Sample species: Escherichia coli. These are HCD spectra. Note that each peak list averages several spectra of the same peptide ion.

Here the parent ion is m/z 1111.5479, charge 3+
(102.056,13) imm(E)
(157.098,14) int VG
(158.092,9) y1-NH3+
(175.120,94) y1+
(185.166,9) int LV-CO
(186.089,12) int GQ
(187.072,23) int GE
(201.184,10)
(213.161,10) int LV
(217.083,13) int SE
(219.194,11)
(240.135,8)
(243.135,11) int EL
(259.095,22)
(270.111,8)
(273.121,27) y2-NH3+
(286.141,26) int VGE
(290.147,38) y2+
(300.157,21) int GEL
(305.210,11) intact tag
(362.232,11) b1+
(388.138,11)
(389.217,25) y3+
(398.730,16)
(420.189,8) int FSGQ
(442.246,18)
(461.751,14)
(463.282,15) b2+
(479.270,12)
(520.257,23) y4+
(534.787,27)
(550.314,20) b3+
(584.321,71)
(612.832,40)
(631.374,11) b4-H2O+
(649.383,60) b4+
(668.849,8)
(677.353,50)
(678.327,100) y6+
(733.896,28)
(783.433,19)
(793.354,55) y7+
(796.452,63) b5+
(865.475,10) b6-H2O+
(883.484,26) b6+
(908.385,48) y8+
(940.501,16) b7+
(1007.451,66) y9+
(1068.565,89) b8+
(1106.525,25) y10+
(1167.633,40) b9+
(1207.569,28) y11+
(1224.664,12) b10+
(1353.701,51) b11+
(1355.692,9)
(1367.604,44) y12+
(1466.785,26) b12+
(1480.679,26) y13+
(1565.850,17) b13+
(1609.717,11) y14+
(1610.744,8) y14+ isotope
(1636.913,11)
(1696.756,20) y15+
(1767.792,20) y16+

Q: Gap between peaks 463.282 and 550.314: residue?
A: Spacing 87.032 -> serine (S), residue mass 87.032.

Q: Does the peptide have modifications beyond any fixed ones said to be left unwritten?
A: Yes, modified as follows: an iTRAQ 8-plex tag on the N-terminus and carbamidomethylation on C18.

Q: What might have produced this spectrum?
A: [iTRAQ8plex]-GTSVFSGQVGELVASELC[Carbamidomethyl]TVVDDGTMVDR
Conf.: 0.99
Competing matches: n/a

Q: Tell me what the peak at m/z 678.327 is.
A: The signal at m/z 678.327 corresponds to y6+, namely the last 6 residues (GTMVDR), charge 1+.

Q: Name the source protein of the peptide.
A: Metalloprotease TldD (tldD, P0AGG8), residues 277 to 305.

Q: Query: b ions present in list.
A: b1, b2, b3, b4, b5, b6, b7, b8, b9, b10, b11, b12 and b13.

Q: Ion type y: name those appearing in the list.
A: y1, y2, y3, y4, y6, y7, y8, y9, y10, y11, y12, y13, y14, y15 and y16.